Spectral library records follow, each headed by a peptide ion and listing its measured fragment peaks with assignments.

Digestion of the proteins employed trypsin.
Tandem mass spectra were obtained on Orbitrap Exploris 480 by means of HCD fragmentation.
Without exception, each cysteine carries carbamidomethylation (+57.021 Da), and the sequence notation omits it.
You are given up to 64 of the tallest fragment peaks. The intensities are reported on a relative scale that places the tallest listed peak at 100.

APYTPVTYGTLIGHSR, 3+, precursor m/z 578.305
110.071 10 immonium H
120.081 27
129.102 15
136.076 85 immonium Y
141.102 69 a(2)
169.097 66 b(2)
169.133 40 int PV-CO
175.119 15 y(1)
197.128 28 int PV
199.180 9
201.123 7 int VT
214.086 17
228.619 9 y(4)++
233.128 23 int PY-CO
237.123 22 int YT-CO
249.124 7
261.123 27 int PY
262.153 12 y(2)
265.117 15 int YT
272.172 16
280.166 8 int TPV-H2O
285.160 13 y(5)++
298.176 24 int TPV
332.159 15 b(3)
344.160 7
362.166 22
399.212 17 y(3)
415.192 10 b(4)-H2O
422.213 16
433.204 23 b(4)
453.208 12
456.231 100 y(4)
500.355 10
502.271 8 y(9)++
552.792 16 y(10)++
569.315 79 y(5)
602.318 7
629.326 8 b(6)
641.849 14 y(12)-H2O++
642.348 14 y(12)-H2O++ 13C
650.853 63 y(12)++
659.337 7 int PYTPVT
663.346 34
675.331 35
676.343 14
682.400 31 y(6)
692.372 8 y(13)-H2O++
701.376 24 y(13)++
712.364 9 b(7)-H2O
730.377 11 b(7)
776.429 42
783.443 20 y(7)
840.467 60 y(8)
843.419 48
846.467 9
861.445 15
889.511 12
1003.531 37 y(9)
1033.494 13 b(10)-H2O
1051.514 7 b(10)
1086.564 7 y(10)-H2O
1104.579 57 y(10)
1203.648 9 y(11)
1300.699 11 y(12)
Conf.: 0.98